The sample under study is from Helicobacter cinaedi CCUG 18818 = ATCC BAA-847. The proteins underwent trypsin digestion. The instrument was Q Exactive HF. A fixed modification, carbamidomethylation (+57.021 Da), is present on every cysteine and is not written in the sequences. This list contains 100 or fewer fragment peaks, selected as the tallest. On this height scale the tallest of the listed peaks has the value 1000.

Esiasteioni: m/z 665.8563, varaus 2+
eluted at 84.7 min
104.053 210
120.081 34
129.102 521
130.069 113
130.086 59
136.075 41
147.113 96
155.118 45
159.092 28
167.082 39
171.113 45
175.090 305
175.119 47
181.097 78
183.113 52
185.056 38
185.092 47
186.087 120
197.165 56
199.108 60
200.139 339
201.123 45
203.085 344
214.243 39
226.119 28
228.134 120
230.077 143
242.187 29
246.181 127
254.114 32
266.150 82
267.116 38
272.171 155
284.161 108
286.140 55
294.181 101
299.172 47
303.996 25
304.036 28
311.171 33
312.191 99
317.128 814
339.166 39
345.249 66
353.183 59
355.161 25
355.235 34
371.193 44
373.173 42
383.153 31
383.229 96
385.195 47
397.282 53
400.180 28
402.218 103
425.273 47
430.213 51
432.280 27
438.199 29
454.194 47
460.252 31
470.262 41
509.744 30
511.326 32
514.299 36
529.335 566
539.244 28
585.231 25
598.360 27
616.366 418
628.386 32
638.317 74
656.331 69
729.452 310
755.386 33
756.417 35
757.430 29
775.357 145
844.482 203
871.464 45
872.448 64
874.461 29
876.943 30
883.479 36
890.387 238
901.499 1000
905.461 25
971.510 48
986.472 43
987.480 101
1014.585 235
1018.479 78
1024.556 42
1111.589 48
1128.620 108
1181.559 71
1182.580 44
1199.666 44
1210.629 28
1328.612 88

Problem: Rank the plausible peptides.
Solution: MANLGDISPSVVK
Match confidence: 99%
Close rivals: nothing close

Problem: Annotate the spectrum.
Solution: imm. M (104.05) | y1-H2O (129.10) | y1-NH3 (130.09) | y1 (147.11) | int SP-H2O (167.08) | int LG (171.11) | a2 (175.09) | int IS-H2O (183.11) | int SP (185.09) | int AN (186.09) | int NL-CO (200.14) | int IS (201.12) | b2 (203.09) | int NL (228.13) | y2 (246.18) | int PSV-H2O (266.15) | int PSV (284.16) | int LGD (286.14) | int ANL (299.17) | b3 (317.13) | y3 (345.25) | int SPSV (371.19) | int GDIS (373.17) | int PSVV (383.23) | int NLGD (400.18) | a4 (402.22) | b4 (430.21) | y4 (432.28) | y5-H2O (511.33) | y5 (529.34) | b6-NH3 (585.23) | y6-H2O (598.36) | y6 (616.37) | y7 (729.45) | y8 (844.48) | y9 (901.50) | y10 (1014.59) | y11 (1128.62) | y12 (1199.67)

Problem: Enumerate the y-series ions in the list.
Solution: y1, y2, y3, y4, y5, y6, y7, y8, y9, y10, y11 and y12.

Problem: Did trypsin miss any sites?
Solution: Missed sites: 0.